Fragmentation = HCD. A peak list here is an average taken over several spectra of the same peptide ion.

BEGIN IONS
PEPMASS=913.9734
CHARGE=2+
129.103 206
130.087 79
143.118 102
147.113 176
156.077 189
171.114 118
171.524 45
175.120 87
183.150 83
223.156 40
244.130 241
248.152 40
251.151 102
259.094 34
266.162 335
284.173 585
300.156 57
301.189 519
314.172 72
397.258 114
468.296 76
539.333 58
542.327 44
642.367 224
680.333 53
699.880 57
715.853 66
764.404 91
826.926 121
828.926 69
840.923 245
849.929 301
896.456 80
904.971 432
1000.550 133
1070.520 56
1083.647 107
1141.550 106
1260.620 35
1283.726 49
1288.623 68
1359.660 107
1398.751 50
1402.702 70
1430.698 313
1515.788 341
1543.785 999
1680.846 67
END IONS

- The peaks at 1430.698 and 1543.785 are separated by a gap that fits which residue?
  Gap of 113.087 observed, consistent with residue mass 113.084 for leucine or isoleucine (L/I).

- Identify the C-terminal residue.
  The residue is lysine (K).

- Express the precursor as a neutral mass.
  With 1.00728 as the proton mass, (m/z − 1.00728) × 2 = 1825.932 Da.

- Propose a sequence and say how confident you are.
  GLEEDAEGLRAFAALHK
Confidence: 0.99
Close rivals: none in contention

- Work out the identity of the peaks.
  1543.79: b(15) | 284.17: y(2) | 904.97: parent-H2O²⁺ | 1515.79: a(15) | 266.16: y(2)-H2O | 1430.70: b(14) | 840.92: b(16)²⁺ | 642.37: y(12)²⁺ | 129.10: y(1)-H2O | 147.11: y(1) | 171.11: b(2) | 397.26: y(3) | 1083.65: y(10) | 1359.66: b(13) | 1141.55: b(11) | 251.15: int. LH | 143.12: a(2) | 764.40: y(14)²⁺ | 130.09: y(1)-NH3 | 468.30: y(4) | 1402.70: a(14) | 828.93: y(15)²⁺ | 1288.62: b(12) | 1680.85: b(16) | 715.85: b(14)²⁺ | 539.33: y(5) | 699.88: y(13)²⁺ | 300.16: b(3) | 1070.52: b(10) | 680.33: b(13)²⁺ | 1398.75: y(13) | 1283.73: y(12) | 542.33: y(10)²⁺ | 223.16: int. LH-CO | 1260.62: a(12) | 259.09: int. EE

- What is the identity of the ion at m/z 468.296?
  m/z 468.296 is y(4): the last 4 residues (ALHK), charge 1+.

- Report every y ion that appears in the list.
  y1, y2, y3, y4, y5, y10, y12, y13, y14 and y15.

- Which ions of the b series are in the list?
  b2, b3, b10, b11, b12, b13, b14, b15 and b16.

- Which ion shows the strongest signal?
  The identity of the m/z 1543.785 peak is b(15): the first 15 residues (GLEEDAEGLRAFAAL), charge 1+.